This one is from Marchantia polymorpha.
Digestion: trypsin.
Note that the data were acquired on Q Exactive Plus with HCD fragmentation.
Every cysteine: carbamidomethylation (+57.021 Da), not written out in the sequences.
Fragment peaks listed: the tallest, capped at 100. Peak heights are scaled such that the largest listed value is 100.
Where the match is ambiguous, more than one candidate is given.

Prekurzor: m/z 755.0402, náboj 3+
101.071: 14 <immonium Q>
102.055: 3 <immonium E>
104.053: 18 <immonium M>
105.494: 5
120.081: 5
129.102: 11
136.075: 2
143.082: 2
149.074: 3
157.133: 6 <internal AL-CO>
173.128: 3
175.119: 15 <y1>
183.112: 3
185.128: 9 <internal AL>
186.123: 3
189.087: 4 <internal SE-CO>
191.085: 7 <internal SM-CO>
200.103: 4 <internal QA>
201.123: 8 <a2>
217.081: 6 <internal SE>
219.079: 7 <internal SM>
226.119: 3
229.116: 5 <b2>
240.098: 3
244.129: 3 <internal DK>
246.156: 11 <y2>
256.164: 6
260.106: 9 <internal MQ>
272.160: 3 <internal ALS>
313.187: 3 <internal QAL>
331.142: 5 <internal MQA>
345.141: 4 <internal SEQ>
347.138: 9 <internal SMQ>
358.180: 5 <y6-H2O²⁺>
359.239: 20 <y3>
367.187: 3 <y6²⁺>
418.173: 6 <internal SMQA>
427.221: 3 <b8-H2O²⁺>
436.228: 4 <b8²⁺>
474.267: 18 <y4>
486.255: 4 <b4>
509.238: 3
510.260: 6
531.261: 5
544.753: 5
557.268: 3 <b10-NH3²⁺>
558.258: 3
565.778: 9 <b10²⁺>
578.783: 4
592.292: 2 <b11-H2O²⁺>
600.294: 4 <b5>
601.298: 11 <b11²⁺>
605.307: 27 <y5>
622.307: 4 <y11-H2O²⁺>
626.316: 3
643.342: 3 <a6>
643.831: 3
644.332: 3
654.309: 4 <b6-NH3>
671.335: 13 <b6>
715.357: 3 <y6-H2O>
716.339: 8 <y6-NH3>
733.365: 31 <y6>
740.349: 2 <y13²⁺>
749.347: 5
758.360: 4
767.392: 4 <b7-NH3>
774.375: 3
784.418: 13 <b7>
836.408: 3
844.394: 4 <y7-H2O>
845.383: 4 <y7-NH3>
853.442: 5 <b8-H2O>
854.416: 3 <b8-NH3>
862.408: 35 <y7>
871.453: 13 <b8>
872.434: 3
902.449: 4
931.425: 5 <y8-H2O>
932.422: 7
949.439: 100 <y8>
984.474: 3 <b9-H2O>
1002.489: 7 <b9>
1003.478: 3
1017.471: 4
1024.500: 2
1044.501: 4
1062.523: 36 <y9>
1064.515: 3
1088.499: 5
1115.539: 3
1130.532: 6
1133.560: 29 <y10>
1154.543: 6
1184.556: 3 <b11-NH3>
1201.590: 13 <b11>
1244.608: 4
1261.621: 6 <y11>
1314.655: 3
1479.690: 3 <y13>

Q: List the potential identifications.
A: IDKENALSMQALSEQMDLAR (0.99)

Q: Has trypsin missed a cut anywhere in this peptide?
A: The peptide has 1, after K3.

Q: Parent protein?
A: Uncharacterized protein (AXG93_3384s1090, A0A176WH58), residues 178 to 197.

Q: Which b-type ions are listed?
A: b2, b4, b5, b6, b7, b8, b9, b10 and b11.

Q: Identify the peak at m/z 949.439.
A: The peak at m/z 949.439 is assigned to y8, which represents the last 8 residues (SEQMDLAR), charge 1+.